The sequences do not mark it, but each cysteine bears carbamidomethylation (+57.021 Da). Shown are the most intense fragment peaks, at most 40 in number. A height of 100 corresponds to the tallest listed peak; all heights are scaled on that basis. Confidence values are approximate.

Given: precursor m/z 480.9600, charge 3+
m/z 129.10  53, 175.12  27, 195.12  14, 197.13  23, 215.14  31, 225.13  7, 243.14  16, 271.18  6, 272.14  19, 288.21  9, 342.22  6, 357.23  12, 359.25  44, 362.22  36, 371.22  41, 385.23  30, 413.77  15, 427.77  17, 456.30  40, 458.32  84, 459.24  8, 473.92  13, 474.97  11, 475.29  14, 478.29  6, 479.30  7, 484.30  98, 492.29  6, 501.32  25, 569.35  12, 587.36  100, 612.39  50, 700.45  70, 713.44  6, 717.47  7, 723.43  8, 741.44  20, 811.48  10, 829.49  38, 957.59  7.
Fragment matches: y1+ (175.12), int(EL-CO) (215.14), int(EL-H2O) (225.13), int(EL) (243.14), y2-NH3+ (271.18), b2+ (272.14), y2+ (288.21), y3-NH3+ (342.22), a3+ (357.23), y3+ (359.25), b6-H2O++ (362.22), b6++ (371.22), b3+ (385.23), b7++ (427.77), a4+ (456.30), y4+ (458.32), prec-NH3+++ (475.29), y8++ (479.30), b4+ (484.30), b8++ (492.29), y5-H2O+ (569.35), y5+ (587.36), b5+ (612.39), y6+ (700.45), a6+ (713.44), b6-H2O+ (723.43), b6+ (741.44), y7-H2O+ (811.48), y7+ (829.49), y8+ (957.59)
What it could be:
- RDIVKELEVAIR	99%
Molecular formula: C63H113N19O19 | Precursor mass error: +8.4 ppm | Share of listed intensity explained: 83% | From protein: Plasma alpha-L-fucosidase (FUCA2, Q9BTY2) | Protein positions: 159-170 | Neutral mass: 1439.858 Da | Order not fixed by the main ion series: R1-D2

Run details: The sample is from Homo sapiens. The proteins were cleaved with trypsin. Which fragmentation method? HCD.